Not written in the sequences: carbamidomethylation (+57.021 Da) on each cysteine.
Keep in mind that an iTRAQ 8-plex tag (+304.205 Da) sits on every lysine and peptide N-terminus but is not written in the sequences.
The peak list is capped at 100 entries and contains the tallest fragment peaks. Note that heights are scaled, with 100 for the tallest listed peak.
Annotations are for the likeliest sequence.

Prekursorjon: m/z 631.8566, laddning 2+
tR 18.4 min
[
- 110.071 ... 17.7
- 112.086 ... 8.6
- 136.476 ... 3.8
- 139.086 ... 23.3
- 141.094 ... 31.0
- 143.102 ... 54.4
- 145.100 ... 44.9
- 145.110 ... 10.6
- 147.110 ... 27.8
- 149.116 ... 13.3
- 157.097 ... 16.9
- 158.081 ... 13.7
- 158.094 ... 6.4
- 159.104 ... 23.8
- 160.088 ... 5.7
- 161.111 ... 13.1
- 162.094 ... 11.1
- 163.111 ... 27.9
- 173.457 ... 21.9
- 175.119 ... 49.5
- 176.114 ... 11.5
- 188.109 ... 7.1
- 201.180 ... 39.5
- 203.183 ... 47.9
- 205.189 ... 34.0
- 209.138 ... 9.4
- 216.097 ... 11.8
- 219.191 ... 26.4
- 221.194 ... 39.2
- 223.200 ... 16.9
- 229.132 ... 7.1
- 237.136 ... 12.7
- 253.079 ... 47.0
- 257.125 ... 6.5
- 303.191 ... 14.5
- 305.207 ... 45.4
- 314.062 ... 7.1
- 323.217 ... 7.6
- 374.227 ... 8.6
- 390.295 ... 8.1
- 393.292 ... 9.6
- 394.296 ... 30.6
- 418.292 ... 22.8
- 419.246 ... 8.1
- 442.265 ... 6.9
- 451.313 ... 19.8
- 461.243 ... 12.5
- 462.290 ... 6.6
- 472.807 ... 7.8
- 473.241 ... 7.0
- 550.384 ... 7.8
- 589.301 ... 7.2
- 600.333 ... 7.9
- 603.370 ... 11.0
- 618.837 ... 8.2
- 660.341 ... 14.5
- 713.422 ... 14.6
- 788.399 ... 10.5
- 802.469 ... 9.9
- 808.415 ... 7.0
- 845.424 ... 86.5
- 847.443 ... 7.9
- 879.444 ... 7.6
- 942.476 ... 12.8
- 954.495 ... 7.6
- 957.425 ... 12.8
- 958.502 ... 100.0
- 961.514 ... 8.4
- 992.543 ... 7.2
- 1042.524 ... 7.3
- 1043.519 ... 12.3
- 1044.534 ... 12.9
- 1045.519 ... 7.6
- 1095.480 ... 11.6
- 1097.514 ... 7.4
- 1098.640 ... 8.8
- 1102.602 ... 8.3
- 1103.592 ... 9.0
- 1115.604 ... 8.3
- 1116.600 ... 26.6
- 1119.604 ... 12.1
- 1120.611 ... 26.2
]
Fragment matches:
y1: 175.119
y4: 461.243
y5: 589.301
y6: 660.341
y7: 788.399
y8: 845.424
b1: 418.292
b3: 603.370
b5: 802.469
y1-NH3: 158.094
y2-NH3: 229.132
a1: 390.295
Imm-R-NH3: 112.086
Possible sequences:
1. IGQAQSQAR (confidence 0.99)
Mods: only the fixed ones | Chemical formula: C45[13C]7H91N18[15N]O17 | Theoretical neutral mass: 1261.7046 Da | Error: -4.7 ppm | Matched intensity: 17% | Cleavages seen: 6 of 8 | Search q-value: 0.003 | Order not shown by the fragments: S6-A8

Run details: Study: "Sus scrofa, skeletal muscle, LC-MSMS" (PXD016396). Organism: Sus scrofa domesticus. Sample conditions: run type: fraction series; strain: Duroc x Landrace x Large White crossbred; material: longissimus dorsi skeletal muscle; multiplexed diets: control (1.31% lysine), lysine deficiency (0.83% lysine), lysine rescue, pooled reference; fraction: 14. Proteolysis was carried out with trypsin. Instrument: Orbitrap Fusion (fragmentation by HCD).